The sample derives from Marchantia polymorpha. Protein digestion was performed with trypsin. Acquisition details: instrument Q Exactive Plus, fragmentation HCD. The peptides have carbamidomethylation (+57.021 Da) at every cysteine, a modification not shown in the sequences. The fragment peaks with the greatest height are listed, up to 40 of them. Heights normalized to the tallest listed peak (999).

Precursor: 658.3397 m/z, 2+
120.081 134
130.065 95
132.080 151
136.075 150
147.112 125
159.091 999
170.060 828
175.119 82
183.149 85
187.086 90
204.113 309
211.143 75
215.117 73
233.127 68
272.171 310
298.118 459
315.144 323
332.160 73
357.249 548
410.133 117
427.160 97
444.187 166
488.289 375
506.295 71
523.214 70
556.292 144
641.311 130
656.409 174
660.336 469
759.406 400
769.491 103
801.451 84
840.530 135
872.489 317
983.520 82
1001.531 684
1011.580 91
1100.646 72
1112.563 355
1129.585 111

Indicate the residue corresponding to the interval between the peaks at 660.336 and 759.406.
The interval measures 99.070 and matches valine (V), residue mass 99.068.

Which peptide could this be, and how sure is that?
WQELVGDMPLK 99%

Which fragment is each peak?
159.091: imm. W | 1001.531: y9 | 357.249: y3 | 660.336: y6 | 298.118: b2-17 | 759.406: y7 | 488.289: y4 | 1112.563: y10-17 | 315.144: b2 | 872.489: y8 | 444.187: b3 | 556.292: y10-18^2 | 147.112: y1 | 1129.585: y10 | 427.160: b3-17 | 183.149: int PL-28 | 983.520: y9-18 | 211.143: int PL

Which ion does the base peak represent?
The peak at m/z 159.091 is assigned to imm. W, which represents the immonium ion of tryptophan.

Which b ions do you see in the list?
b2 and b3.

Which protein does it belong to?
Alkaline/neutral invertase (AXG93_2528s2080, A0A176WNW2), residues 443 to 453.